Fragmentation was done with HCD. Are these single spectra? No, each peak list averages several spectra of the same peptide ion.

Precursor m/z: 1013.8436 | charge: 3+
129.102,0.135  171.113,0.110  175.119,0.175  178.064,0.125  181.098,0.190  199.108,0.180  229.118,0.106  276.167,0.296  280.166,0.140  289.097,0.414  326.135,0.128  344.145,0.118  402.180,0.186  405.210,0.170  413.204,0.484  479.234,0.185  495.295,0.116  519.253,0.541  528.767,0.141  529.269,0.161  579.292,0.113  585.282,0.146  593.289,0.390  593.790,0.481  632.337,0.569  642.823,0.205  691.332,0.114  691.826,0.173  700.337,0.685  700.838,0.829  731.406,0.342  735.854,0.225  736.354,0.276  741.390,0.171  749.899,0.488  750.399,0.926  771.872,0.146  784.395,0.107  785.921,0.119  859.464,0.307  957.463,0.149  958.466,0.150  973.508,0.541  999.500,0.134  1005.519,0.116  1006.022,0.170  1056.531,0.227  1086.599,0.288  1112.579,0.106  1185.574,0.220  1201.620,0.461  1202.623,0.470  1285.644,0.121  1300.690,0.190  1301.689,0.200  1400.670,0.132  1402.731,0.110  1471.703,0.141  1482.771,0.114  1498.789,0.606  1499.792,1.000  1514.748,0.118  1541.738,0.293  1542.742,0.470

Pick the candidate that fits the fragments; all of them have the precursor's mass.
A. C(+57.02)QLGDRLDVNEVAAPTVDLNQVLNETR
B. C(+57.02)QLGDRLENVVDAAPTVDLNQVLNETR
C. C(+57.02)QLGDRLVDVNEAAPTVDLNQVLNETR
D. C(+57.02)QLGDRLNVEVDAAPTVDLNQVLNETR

Answer D: C(+57.02)QLGDRLNVEVDAAPTVDLNQVLNETR.

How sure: 99%
Fragment ions:
| m/z | ion |
|---|---|
| 1499.792 | y13+i |
| 700.838 | b12^2+i |
| 700.337 | b12^2 |
| 1498.789 | y13 |
| 632.337 | y5 |
| 973.508 | y8 |
| 519.253 | y4 |
| 749.899 | y13^2 |
| 413.204 | b7-H2O^2 |
| 593.790 | b10^2+i |
| 1202.623 | y10+i |
| 1542.742 | b14+i |
| 1201.620 | y10 |
| 289.097 | b2 |
| 593.289 | b10^2 |
| 731.406 | y6 |
| 859.464 | y7 |
| 276.167 | y2 |
| 1541.738 | b14 |
| 1086.599 | y9 |
| 736.354 | b13^2+i |
| 1056.531 | b9 |
| 735.854 | b13^2 |
| 1185.574 | b10 |
| 642.823 | b11^2 |
| 1301.689 | y11+i |
| 1300.690 | y11 |
| 181.098 | internal PT-H2O |
| 402.180 | b3 |
| 479.234 | b8^2 |
| 199.108 | internal PT |
| 175.119 | y1 |
| 691.826 | b12-NH3^2 |
| 741.390 | y13-NH3^2 |
| 405.210 | y3 |
| 529.269 | b9^2+i |
| 958.466 | b8+i |
| 957.463 | b8 |
| 528.767 | b9^2 |
| 326.135 | internal EVD-H2O |
| 344.145 | internal EVD |
| 691.332 | b12-H2O^2 |
| 171.113 | internal LG |
| 229.118 | internal VE |